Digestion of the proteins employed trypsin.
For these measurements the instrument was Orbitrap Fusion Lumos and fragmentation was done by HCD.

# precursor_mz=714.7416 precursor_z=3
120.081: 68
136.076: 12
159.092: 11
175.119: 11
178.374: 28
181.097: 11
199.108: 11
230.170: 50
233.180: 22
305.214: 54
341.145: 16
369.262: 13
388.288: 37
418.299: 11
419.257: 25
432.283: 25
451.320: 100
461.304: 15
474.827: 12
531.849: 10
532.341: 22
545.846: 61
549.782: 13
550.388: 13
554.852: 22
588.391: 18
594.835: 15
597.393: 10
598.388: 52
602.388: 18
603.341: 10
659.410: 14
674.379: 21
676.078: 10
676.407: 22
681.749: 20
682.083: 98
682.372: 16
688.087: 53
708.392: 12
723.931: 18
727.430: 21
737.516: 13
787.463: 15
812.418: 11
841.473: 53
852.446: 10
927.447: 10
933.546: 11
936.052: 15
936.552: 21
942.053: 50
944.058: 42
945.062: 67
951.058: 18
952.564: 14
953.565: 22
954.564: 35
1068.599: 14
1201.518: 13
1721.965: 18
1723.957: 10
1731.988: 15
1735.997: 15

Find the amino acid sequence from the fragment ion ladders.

Since the precursor at m/z 714.7416 has charge 3+, its neutral mass is 2141.203 Da.

The y series goes from the C-terminus, and its starting value is water plus a proton (19.018):
y1 451.320: +432.302 = K(+304.21)
y2 598.388: +147.068 = F
y3 727.430: +129.042 = E
y4 841.473: +114.043 = N
y5 954.564: +113.091 = L/I
y6 1068.599: +114.035 = N
Last y ion to MH+: 1073.61 = residues left unassigned

Sequence with mass gaps: [gap 1073.61]NLNEFK[TMTpro]. L is written for L/I.

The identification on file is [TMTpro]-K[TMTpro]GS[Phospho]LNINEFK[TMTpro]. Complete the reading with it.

- [TMTpro]-K[TMTpro]GS[Phospho]L: calculated 1073.613, observed 1073.61
The whole peptide comes to 2141.207 Da, against 2141.203 measured.

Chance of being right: 99%
Peak identities:
- 451.320: y1
- 598.388: y2
- 727.430: y3
- 841.473: y4
- 954.564: y5
- 1068.599: y6
- 737.516: b1
- 369.262: b1++
- 594.835: b5++
- 708.392: b7++
- 936.552: y5-H2O
- 432.283: b3-H3PO4++
- 545.846: b5-H3PO4++
- 602.388: b6-H3PO4++
- 659.410: b7-H3PO4++
- 723.931: b8-H3PO4++
- 933.546: a3
- 682.083: parent-H3PO4+++
- 120.081: F immonium
- 305.214: tag ion